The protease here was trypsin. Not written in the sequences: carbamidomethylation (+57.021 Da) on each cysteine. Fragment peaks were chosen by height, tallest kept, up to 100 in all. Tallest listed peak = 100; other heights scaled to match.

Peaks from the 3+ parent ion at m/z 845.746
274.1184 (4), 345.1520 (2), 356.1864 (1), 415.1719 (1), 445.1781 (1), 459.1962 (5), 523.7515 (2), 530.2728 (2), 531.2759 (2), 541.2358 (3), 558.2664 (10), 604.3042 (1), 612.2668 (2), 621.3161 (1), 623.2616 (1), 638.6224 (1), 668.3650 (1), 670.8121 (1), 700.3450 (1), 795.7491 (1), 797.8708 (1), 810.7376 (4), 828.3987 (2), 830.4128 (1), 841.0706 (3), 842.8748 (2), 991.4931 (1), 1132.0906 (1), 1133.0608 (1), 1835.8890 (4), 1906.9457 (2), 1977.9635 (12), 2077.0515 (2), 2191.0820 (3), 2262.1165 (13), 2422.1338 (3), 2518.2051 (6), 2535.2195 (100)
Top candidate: LCANVAAQIVAFACGKEDENLNK
ID confidence: probable
Mods: only the fixed ones | Intensity explained: 82% | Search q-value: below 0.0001 | Precursor neutral mass: 2534.216 Da | Residues whose order the peaks leave open: V10-C14, G15-K23
Explained peaks: b(2) = 274.1184; b(4) = 459.1962; y(9)^2 = 523.7515; a(5) = 530.2728; b(5)-NH3 = 541.2358; b(5) = 558.2664; b(7) = 700.3450; y(14)^2 = 797.8708; b(8) = 828.3987; y(16) = 1835.8890; y(17) = 1906.9457; y(18) = 1977.9635; y(19) = 2077.0515; y(20) = 2191.0820; y(21) = 2262.1165; y(22) = 2422.1338; prec = 2535.2195